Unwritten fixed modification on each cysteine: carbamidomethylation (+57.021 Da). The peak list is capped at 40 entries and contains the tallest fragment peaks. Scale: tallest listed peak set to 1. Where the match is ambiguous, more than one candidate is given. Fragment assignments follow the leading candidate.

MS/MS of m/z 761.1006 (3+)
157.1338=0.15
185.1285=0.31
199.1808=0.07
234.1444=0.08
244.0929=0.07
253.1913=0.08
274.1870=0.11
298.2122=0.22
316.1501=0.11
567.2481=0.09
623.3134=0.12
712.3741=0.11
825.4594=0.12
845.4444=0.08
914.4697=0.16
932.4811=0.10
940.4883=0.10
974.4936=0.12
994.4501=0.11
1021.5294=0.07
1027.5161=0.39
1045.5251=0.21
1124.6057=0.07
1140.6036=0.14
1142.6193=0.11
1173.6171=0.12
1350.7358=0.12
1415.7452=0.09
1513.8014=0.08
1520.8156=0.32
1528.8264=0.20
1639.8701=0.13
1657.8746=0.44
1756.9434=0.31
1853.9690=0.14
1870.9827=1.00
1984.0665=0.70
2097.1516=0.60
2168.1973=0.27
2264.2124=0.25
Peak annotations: 274.1870 [y2 +VR], 845.4444 [y7], 974.4936 [y8 +E], 1045.5251 [y9 +A], 1173.6171 [y10 +K], 1415.7452 [y12 +EL], 1528.8264 [y13 +L], 1657.8746 [y14 +E], 1756.9434 [y15 +V], 1870.9827 [y16 +N], 1984.0665 [y17 +L], 2097.1516 [y18 +L], 2168.1973 [y19 +A], 185.1285 [b2 +IA], 298.2122 [b3 +L], 1027.5161 [y9-H2O], 1639.8701 [y14-H2O], 1853.9690 [y16-NH3], 157.1338 [a2], 244.0929 [EN internal]
Proposed peptide: IALLNVELELKAEKENAEVR - confident, 99%
Bonds covered: 13 of 19; Source protein: T-complex protein 1 subunit eta (NEMVEDRAFT_v1g238513, A7RIF0); Residues: 236-255; Organism: Nematostella vectensis; Neutral mass: 2280.280 Da; Order not shown by the fragments: E9-L10, K14-E18, V19-R20

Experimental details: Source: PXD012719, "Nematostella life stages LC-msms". Sample species: Nematostella vectensis. The proteins had been digested by trypsin. Instrument | Q Exactive. Peaks come from MaxQuant's processed lists, in which most multiply charged fragments are given as 1+.